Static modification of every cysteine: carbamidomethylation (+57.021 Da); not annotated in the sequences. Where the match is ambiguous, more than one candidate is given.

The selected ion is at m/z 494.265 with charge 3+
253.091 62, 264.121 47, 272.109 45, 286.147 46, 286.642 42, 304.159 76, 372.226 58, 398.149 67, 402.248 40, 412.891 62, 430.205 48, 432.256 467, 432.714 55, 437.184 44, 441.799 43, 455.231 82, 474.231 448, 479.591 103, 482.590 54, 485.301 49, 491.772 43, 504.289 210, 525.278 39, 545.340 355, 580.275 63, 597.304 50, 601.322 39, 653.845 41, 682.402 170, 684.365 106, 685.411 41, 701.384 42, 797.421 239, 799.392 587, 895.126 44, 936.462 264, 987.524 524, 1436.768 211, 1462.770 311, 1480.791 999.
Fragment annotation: 304.159 (y2), 432.256 (y3), 545.340 (y4), 682.402 (y5), 797.421 (y6), 504.289 (y8 2+), 474.231 (b4), 286.147 (b5 2+), 684.365 (b6), 799.392 (b7), 936.462 (b8), 525.278 (b9 2+), 653.845 (b11 2+), 1480.791 (prec), 253.091 (DH internal)
Call: TTRDPIDHIKER [confident]
Modified residues: none
Formula: C62H105N21O21
Monoisotopic mass: 1479.7794 Da
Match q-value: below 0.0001
Protein's organism: Caulobacter vibrioides
Measured neutral mass: 1479.773 Da
Residues whose order the peaks leave open: T1-D4

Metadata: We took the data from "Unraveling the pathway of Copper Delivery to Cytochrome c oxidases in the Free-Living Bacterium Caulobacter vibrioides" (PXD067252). The biological source of the sample is Caulobacter vibrioides NA1000. The digestion used trypsin. The mass spectrometer was timsTOF Pro.